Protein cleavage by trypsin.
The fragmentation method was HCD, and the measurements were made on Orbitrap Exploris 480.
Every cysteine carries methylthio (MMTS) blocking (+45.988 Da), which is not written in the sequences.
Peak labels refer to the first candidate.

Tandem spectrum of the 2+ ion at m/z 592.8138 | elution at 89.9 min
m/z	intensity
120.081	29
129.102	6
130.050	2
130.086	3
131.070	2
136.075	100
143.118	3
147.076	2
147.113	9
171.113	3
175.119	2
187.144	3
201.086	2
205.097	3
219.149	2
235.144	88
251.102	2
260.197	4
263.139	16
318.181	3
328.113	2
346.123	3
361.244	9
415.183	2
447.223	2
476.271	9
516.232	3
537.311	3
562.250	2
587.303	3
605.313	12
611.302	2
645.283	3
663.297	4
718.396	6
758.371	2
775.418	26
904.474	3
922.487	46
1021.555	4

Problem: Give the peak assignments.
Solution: [(147.113, "y1+"), (260.197, "y2+"), (361.244, "y3+"), (476.271, "y4+"), (605.313, "y5+"), (718.396, "y6+"), (775.418, "y7+"), (922.487, "y8+"), (1021.555, "y9+"), (263.139, "b2+"), (129.102, "y1-H2O+"), (130.086, "y1-NH3+"), (587.303, "y5-H2O+"), (904.474, "y8-H2O+"), (235.144, "a2+"), (143.118, "internal GI-CO"), (171.113, "internal GI"), (205.097, "internal FG"), (318.181, "internal FGI"), (328.113, "internal EDT-H2O"), (346.123, "internal EDT"), (415.183, "internal GIED"), (447.223, "internal FGIE"), (120.081, "F immonium"), (136.075, "Y immonium")]

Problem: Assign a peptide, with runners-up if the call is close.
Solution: YVFGIEDTLK (confidence 99%)

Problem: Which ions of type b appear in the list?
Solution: b2.

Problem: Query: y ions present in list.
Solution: y1, y2, y3, y4, y5, y6, y7, y8 and y9.

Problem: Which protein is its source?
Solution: eRF1/Pelota-like N-terminal domain-containing protein (AXG93_2834s1190, A0A176WFJ1), residues 332 to 341 (shared; other genes: 1).